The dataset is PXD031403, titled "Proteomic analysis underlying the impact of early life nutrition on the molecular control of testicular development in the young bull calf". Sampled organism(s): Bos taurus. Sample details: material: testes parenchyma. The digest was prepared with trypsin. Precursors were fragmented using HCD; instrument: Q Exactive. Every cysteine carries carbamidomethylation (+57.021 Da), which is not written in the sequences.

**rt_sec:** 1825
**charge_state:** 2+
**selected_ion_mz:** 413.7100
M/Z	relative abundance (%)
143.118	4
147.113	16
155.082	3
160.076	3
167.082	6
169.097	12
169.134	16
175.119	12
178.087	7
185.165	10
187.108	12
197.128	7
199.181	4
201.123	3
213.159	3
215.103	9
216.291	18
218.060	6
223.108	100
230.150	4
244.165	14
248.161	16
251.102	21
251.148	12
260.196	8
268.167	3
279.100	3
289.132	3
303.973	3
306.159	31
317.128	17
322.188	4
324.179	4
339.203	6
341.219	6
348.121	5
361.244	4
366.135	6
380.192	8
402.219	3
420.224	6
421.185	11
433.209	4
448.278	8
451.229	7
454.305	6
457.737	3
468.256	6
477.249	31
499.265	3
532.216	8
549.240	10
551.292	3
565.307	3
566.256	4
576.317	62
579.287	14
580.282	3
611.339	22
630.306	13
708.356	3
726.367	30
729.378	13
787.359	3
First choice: SYVGCIK 99%
Calculated mass: 825.4055 Da
Error: -0.0 ppm
Intensity explained: 37%
Measured neutral mass: 825.405 Da
Order not shown by the fragments: S1-Y2
Ion assignments: 147.113 y1, 223.108 a2, 251.102 b2, 260.196 y2, 317.128 internal-VGC, 402.219 y3-H2O, 420.224 y3, 477.249 y4, 576.317 y5
Looks chimeric with: VDYSITK [z=2] - 215.103 b2, 248.161 y2, 361.244 y3, 448.278 y4, 611.339 y5, 726.367 y6